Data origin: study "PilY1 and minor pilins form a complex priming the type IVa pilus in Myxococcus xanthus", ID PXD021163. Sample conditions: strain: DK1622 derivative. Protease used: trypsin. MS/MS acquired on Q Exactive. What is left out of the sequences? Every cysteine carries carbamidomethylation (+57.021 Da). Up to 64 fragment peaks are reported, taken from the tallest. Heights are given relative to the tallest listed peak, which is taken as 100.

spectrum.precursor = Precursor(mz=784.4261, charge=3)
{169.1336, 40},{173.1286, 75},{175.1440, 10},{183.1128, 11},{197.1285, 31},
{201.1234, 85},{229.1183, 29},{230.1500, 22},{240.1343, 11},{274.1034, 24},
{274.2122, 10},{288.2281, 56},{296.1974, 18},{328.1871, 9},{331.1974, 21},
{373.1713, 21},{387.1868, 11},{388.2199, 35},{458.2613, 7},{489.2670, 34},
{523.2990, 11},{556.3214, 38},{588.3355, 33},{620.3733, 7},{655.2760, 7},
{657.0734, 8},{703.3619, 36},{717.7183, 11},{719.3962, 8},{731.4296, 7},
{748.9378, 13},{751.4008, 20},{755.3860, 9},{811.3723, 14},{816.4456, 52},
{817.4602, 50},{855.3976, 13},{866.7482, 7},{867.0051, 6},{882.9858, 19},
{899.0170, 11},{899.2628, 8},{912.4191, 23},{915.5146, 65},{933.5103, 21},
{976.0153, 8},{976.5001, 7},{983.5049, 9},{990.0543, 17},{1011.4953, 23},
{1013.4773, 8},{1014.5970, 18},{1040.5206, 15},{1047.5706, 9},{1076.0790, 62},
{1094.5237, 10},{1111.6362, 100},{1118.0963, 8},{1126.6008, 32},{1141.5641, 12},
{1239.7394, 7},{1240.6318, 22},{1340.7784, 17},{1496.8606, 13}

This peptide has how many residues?
23 residues long.

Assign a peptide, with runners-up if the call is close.
1) VTGDLTMHGVTKPVVLDVTGPSK, probability 0.99

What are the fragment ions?
PV-CO internal (169.13), a2 (173.13), b2-H2O (183.11), PV internal (197.13), b2 (201.12), DL internal (229.12), a3 (230.15), b3-H2O (240.13), TGD internal (274.10), PVV internal (296.20), VLD internal (328.19), y3 (331.20), b4 (373.17), TGDL internal (387.19), y4 (388.22), y9++ (458.26), y5 (489.27), y11++ (556.32), y6 (588.34), y12++ (620.37), y7 (703.36), y21+++ (717.72), y15++ (748.94), y22+++ (751.40), y8 (816.45), y16++ (817.46), b8 (855.40), y17++ (882.99), b9 (912.42), y9 (915.51), y18++ (933.51), y19++ (990.05), b10 (1011.50), y20++ (1047.57), y21++ (1076.08), b11-H2O (1094.52), y11 (1111.64), y22-NH3++ (1118.10), y22++ (1126.60), y12 (1239.74), b12 (1240.63), y13 (1340.78), y15 (1496.86)